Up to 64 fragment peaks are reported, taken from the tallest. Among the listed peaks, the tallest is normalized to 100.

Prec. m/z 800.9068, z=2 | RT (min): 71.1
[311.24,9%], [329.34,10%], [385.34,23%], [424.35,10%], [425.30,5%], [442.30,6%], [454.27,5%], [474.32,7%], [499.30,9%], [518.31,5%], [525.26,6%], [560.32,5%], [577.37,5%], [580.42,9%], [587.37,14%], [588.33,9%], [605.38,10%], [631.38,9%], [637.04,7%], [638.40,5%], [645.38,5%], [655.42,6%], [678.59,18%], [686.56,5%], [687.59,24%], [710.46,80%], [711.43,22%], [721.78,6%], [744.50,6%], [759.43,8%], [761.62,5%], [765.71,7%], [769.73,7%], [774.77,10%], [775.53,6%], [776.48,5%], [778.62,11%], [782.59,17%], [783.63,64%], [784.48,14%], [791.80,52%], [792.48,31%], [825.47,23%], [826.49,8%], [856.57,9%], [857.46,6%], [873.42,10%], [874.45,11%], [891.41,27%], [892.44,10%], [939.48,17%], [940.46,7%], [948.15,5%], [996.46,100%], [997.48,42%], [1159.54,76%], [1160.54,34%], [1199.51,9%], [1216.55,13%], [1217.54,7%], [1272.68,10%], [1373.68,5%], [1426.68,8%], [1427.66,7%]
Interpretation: LNTLYGNDPNNPIR [high]
Modified residues: none; Molecular formula: C69H109N21O23; Precursor mass error: -0.9 ppm; Share of listed intensity explained: 73%; Taxon: Magallana gigas
Matched peaks: 996.46 y9, 710.46 y6, 1159.54 y10, 791.80 prec-H2O^2, 997.48 y9+i, 1160.54 y10+i, 891.41 b8, 687.59 y12^2, 825.47 y7, 385.34 y3, 711.43 y6+i, 678.59 y12-H2O^2, 939.48 y8, 587.37 b5-H2O, 1216.55 b11, 874.45 b8-NH3, 424.35 b4-H2O, 329.34 b3, 605.38 b5, 873.42 b8-H2O, 892.44 b8+i, 1272.68 y11, 311.24 b3-H2O, 580.42 y10^2, 499.30 y4, 1199.51 b11-NH3, 826.49 y7+i, 759.43 b7-NH3, 1426.68 b13, 940.46 y8+i, 1217.54 b11+i, 637.04 y11^2, 1427.66 b13+i, 442.30 b4, 744.50 y13^2, 577.37 a5, 1373.68 y12, 645.38 b6-NH3

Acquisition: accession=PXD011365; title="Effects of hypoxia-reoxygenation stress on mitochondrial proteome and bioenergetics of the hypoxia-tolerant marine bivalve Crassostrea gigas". The sample was prepared from Magallana gigas. Sample conditions: material: gill mitochondria; extract: phosphoprotein-enriched mitochondrial proteins. Peptides were produced with trypsin as the protease. MS2 fragmentation method: CID. Fragment masses are of low resolution, good to about 0.5 m/z.